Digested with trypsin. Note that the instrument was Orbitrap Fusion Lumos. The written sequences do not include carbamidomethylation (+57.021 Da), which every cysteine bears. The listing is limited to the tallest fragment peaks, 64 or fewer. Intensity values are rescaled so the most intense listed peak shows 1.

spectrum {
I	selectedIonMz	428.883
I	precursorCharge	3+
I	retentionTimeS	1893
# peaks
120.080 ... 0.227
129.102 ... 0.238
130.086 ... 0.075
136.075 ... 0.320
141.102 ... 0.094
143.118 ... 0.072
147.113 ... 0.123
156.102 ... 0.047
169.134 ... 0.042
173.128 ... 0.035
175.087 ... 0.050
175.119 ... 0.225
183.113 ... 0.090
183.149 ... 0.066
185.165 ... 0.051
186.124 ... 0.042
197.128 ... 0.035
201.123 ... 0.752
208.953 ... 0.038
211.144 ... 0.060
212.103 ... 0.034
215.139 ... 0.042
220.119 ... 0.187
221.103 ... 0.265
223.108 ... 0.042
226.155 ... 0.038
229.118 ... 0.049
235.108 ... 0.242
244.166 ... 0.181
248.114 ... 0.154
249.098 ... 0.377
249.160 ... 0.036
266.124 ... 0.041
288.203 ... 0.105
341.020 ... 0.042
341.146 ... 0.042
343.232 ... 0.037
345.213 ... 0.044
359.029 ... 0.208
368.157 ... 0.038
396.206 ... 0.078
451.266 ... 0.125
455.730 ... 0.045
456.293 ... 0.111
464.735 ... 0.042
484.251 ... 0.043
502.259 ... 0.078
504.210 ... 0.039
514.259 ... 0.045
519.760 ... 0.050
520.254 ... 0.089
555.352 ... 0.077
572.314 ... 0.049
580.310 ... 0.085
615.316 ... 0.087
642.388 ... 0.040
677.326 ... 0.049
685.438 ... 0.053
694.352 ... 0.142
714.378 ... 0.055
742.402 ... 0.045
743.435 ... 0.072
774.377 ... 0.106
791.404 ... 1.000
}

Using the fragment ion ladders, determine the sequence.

Neutral precursor mass: 1283.627 Da, from m/z 428.883 at charge 3+.

y ladder (C-terminus first), start = water + proton (19.018):
y1 175.119: +156.101 = R
y2 288.203: +113.084 = L/I
y3 451.266: +163.063 = Y
y4 580.310: +129.044 = E
y5 694.352: +114.042 = N
y6 791.404: +97.052 = P
The whole peptide (MH+) lies 493.23 above the last y ion, matching a gap, not read here

What the steps support is [gap 493.23]PNEYLR; they leave the rest open. L is written for L/I.

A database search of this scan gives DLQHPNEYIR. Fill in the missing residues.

The gap of 493.23 is DLQH, calculated 493.228.
The peptide's calculated mass is 1283.626 Da.

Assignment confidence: high
Peak identities:
y6	791.404
a2	201.123
imm(Y)	136.075
y1	175.119
y5	694.352
y3	451.266
y6-NH3	774.377
y2	288.203
y8-NH3++	520.254
y4	580.310
y6++	396.206
y8-H2O++	519.760
b2	229.118
y5-NH3	677.326
y7-H2O++	455.730
y7++	464.735
internal-PNE	341.146
internal-QH	266.124
internal-PNEY	504.210
internal-PN	212.103